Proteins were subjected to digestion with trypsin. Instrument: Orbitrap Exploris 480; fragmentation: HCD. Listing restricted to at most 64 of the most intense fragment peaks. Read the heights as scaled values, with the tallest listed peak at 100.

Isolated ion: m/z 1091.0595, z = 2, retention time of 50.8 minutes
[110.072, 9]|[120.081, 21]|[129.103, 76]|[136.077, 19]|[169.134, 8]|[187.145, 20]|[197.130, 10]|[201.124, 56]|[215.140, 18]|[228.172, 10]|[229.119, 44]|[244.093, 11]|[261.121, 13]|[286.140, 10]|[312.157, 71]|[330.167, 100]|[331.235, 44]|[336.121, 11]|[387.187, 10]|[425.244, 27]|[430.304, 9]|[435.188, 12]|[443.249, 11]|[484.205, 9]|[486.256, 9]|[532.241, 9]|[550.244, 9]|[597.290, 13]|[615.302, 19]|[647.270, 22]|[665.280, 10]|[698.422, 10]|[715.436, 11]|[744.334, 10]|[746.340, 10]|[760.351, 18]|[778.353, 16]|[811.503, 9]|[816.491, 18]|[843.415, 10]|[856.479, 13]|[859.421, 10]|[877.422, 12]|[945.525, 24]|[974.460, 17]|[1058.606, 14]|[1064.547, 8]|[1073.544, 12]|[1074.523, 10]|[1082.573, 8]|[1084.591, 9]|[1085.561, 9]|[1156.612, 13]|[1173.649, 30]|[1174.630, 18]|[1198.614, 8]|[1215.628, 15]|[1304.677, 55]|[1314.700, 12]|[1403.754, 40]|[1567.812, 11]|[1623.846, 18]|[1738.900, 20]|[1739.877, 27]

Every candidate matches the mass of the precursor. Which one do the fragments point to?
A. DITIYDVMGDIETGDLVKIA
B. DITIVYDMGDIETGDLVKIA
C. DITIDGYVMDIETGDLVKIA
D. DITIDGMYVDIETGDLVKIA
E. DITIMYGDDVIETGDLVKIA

C. Matched b and y ions per candidate: 10 for A, 10 for B, 16 for C, 13 for D and 9 for E.

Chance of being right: 99%
Explained peaks: 136.077 -> immonium Y, 187.145 -> int IT-CO, 197.130 -> int IT-H2O, 201.124 -> a2, 215.140 -> int IT, 228.172 -> int VK, 229.119 -> b2, 286.140 -> int IDG, 312.157 -> b3-H2O, 330.167 -> b3, 331.235 -> y3, 336.121 -> int DGY, 387.187 -> int TIDG, 425.244 -> b4-H2O, 430.304 -> y4, 435.188 -> int DGYV, 443.249 -> b4, 597.290 -> b6-H2O, 615.302 -> b6, 715.436 -> y7, 760.351 -> b7-H2O, 778.353 -> b7, 816.491 -> y8, 859.421 -> b8-H2O, 877.422 -> b8, 945.525 -> y9, 1058.606 -> y10, 1156.612 -> y11-NH3, 1173.649 -> y11, 1304.677 -> y12, 1403.754 -> y13, 1623.846 -> y15